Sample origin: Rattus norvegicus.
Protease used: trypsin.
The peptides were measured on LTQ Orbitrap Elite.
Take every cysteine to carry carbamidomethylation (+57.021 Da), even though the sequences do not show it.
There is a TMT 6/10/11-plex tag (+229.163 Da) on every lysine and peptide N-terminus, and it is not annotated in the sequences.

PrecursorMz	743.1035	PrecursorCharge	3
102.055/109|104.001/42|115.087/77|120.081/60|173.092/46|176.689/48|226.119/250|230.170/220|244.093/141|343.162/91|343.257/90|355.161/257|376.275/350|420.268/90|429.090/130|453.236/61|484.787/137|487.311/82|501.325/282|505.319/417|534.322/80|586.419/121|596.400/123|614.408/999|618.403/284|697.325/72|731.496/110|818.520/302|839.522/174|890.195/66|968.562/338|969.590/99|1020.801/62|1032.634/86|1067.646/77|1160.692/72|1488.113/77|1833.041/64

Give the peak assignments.
y1	376.275
y2	505.319
y3	618.403
y4	731.496
y5	818.520
y7	1032.634
y8	1160.692
b1	343.257
b3	501.325
b4	614.408
b6	839.522
b7	968.562
b8	1067.646
y2-H2O	487.311
b4-H2O	596.400
a4	586.419
internal PQ	226.119
internal QD	244.093
internal VQD	343.162
internal PQE	355.161
immonium E	102.055
intact tag	230.170

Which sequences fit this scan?
1. IASLPQEVQDVSLLEK [confident]

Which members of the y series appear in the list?
y1, y2, y3, y4, y5, y7 and y8.